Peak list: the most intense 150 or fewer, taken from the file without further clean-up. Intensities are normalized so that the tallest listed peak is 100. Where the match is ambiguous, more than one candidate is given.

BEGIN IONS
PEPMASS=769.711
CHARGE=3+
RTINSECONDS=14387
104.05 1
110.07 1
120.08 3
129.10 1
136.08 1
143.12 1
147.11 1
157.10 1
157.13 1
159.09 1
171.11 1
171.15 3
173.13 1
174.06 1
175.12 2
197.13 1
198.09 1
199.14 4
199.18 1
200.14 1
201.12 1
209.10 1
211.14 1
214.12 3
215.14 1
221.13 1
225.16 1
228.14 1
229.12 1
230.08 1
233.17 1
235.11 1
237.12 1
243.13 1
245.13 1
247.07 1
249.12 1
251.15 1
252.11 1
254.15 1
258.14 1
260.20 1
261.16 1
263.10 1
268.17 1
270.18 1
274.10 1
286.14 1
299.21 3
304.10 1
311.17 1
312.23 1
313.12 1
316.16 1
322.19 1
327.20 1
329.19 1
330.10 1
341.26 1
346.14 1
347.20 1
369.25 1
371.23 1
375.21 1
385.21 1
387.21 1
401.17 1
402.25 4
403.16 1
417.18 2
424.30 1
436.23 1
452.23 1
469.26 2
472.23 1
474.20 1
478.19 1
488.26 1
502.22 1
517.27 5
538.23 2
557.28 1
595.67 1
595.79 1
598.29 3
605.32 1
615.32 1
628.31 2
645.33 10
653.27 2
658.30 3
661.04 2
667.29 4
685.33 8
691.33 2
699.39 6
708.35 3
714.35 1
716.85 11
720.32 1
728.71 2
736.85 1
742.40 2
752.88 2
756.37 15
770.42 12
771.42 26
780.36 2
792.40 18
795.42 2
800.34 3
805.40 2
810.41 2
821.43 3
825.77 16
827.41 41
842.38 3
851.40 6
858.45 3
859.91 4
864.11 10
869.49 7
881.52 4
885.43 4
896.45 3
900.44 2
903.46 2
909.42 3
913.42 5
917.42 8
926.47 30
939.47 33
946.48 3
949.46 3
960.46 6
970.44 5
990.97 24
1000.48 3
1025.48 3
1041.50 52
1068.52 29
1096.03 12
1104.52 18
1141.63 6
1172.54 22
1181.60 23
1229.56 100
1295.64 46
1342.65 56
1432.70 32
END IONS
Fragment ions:
mz,ion
175.12,y1 +R
402.25,y3 +NL
517.27,y4 +D
645.33,y5 +Q
792.40,y6 +F
939.47,y7 +F
1068.52,y8 +E
1181.60,y9 +L
1295.64,y10 +N
1432.70,y11 +H
716.85,y11^2
859.91,y14^2 +NTA
917.42,y15^2 +D
990.97,y16^2 +F
1104.52,y19^2 +GGL
157.10,b2 +VG
214.12,b3 +G
327.20,b4 +L
628.31,y5-NH3
708.35,y11-NH3^2
851.40,y14-NH3^2
1096.03,y19-NH3^2
685.33,b7-H2O
129.10,a2
299.21,a4
228.14,int. GGL
436.23,int. AHNL
478.19,int. FDNT
538.23,int. FFQD
110.07,imm. H
120.08,imm. F
Candidate: VGGLFDNTAHNLEFFQDNLR (near certain, 99%)
Monoisotopic mass: 2306.1080 Da
Backbone bonds with an ion: 16 of 19
Source protein: GDP-L-fucose synthase (BN1205_033560, V4Z5Q0)
Taxon: Toxoplasma gondii
Neutral mass: 2306.111 Da
Order not shown by the fragments: N7-A9, N18-L19

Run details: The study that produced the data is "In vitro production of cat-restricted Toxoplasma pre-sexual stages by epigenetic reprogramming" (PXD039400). The study covers Homo sapiens and Toxoplasma gondii RH. Infected human fibroblasts were lysed in cell lysis buffer. Proteins were stacked on a NuPAGE gel and digested in-gel with trypsin. NanoLC-MS/MS used a 200 cm µPAC column, a 360-min gradient and a Q Exactive HF. Sample details: strain: RH AP2XII-1 mAID / AP2XI-2 mAID; material: infected human foreskin fibroblast cells; genotype: AP2XII-1 and AP2XI-2 conditional double knockdown (auxin-inducible degron); treatment: indole-3-acetic acid (AP2 depletion); time: 48 h; medium: DMEM with 10% fetal bovine serum. Proteolysis: trypsin. MS used: Q Exactive HF.